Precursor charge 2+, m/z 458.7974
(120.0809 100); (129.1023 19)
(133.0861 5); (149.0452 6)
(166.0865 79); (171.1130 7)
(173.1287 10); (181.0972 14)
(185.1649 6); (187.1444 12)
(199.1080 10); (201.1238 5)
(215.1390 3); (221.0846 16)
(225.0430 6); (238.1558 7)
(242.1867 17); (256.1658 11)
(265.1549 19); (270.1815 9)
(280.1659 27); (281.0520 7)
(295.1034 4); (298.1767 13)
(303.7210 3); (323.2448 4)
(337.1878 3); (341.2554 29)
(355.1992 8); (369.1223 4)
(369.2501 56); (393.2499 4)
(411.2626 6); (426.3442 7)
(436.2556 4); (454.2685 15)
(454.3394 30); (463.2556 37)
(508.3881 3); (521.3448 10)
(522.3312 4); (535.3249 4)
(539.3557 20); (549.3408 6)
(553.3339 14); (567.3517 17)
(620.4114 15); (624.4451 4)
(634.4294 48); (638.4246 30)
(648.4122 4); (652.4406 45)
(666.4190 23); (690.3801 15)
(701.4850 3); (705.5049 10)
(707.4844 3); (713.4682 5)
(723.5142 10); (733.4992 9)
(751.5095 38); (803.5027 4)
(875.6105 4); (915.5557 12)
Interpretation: IKVIPTVF
P(correct): 99%
Modified residues: none
Monoisotopic mass: 915.5793 Da
Explained intensity: 59%
Bonds covered: 6 of 7
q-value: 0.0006
Protein match: Indoleamine 2,3-dioxygenase 1 (IDO1, P14902)
Organism: Homo sapiens
Measured neutral mass: 915.580 Da
Stretches of unproven order: P5-T6
Peak assignments: 166.0865 is y_1+; 265.1549 is y_2+; 463.2556 is y_4+; 803.5027 is y_7+; 242.1867 is b_2+; 341.2554 is b_3+; 454.3394 is b_4+; 652.4406 is b_6+; 751.5095 is b_7+; 393.2499 is y_7-H2O++; 323.2448 is b_3-H2O+; 634.4294 is b_6-H2O+; 733.4992 is b_7-H2O+; 426.3442 is a_4+; 624.4451 is a_6+; 723.5142 is a_7+; 171.1130 is int. PT-CO; 173.1287 is int. TV-CO; 181.0972 is int. PT-H2O; 199.1080 is int. PT; 201.1238 is int. TV; 280.1659 is int. PTV-H2O; 298.1767 is int. PTV; 411.2626 is int. VIPT; 120.0809 is F immonium

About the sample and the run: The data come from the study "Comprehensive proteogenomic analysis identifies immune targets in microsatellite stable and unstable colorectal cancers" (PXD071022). The sample originates from Homo sapiens. Sample details: material: primary tumor tissue (colon); clinical group: colorectal adenocarcinoma; extract: HLA class I peptides (W6/32 immunoprecipitation). The samples were not digested with a protease. The peptides were measured on Orbitrap Ascend.